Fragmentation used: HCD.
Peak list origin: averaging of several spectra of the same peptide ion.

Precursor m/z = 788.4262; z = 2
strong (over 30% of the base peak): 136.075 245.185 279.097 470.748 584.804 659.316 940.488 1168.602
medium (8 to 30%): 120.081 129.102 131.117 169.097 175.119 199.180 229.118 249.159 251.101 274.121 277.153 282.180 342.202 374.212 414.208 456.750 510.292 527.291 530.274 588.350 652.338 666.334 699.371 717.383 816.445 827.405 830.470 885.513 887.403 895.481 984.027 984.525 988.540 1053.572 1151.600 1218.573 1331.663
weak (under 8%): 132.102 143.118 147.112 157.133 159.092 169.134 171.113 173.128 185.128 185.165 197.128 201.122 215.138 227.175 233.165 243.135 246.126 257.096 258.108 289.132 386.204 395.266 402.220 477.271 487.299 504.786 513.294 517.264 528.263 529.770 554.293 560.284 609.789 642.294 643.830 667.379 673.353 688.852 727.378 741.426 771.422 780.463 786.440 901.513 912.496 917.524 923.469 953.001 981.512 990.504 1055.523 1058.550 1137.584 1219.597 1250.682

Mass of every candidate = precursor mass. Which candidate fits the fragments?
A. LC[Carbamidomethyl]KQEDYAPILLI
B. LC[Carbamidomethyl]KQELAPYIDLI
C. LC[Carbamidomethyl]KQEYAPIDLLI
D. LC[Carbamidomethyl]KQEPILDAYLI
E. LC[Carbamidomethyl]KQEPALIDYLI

Best fit: E
Match counts for b and y ions: 11 for A, 11 for B, 12 for C, 11 for D and 17 for E.

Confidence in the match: 99%
Labelled peaks: 136.075 -> Imm-Y | 584.804 -> b_10^2 | 1168.602 -> b_10 | 245.185 -> y_2 | 659.316 -> b_5 | 940.488 -> b_8 | 470.748 -> b_8^2 | 279.097 -> DY internal | 510.292 -> PALID internal | 1331.663 -> b_11 | 274.121 -> b_2 | 527.291 -> b_9^2 | 827.405 -> b_7 | 249.159 -> YL-CO internal | 251.101 -> DY-CO internal | 1053.572 -> b_9 | 530.274 -> b_4 | 282.180 -> PAL internal | 277.153 -> YL internal | 342.202 -> LID internal | 169.097 -> PA internal | 229.118 -> ID internal | 414.208 -> b_7^2 | 666.334 -> b_11^2 | 227.175 -> y_2-H2O | 201.122 -> ID-CO internal | 673.353 -> PALIDY internal | 185.128 -> AL internal | 289.132 -> C[Carbamidomethyl]K internal | 923.469 -> b_8-NH3 | 157.133 -> AL-CO internal | 246.126 -> a_2 | 917.524 -> y_8 | 395.266 -> PALI internal | 258.108 -> QE internal | 402.220 -> b_3 | 386.204 -> KQE internal | 642.294 -> b_5-NH3 | 132.102 -> y_1 | 912.496 -> a_8